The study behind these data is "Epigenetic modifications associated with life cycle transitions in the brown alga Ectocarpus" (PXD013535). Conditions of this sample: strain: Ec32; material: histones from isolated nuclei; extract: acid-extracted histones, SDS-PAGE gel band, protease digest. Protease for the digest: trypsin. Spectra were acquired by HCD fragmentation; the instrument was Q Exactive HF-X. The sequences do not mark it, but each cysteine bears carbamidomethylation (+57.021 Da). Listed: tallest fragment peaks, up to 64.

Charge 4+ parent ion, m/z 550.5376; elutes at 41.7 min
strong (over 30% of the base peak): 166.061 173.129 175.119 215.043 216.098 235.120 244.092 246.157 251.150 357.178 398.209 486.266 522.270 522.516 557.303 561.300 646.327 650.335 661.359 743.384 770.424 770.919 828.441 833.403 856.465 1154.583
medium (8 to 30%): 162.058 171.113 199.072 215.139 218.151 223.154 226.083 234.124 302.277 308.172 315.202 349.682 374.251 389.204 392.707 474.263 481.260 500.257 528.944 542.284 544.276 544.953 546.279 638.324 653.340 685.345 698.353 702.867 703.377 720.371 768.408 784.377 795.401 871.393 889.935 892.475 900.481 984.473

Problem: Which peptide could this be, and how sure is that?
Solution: LHGLLGIDRNDAEPHSVEAR (prob. 0.99)

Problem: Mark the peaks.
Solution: 561.30 -> y5, 251.15 -> b2, 398.21 -> y7++, 175.12 -> y1, 650.34 -> y18+++, 246.16 -> y2, 833.40 -> y15++, 702.87 -> b13++, 223.15 -> a2, 349.68 -> y6++, 389.20 -> y7-H2O++, 544.28 -> y5-NH3, 698.35 -> y6, 474.26 -> y4, 795.40 -> y7, 308.17 -> b3, 546.28 -> parent-NH3++++, 889.94 -> y16++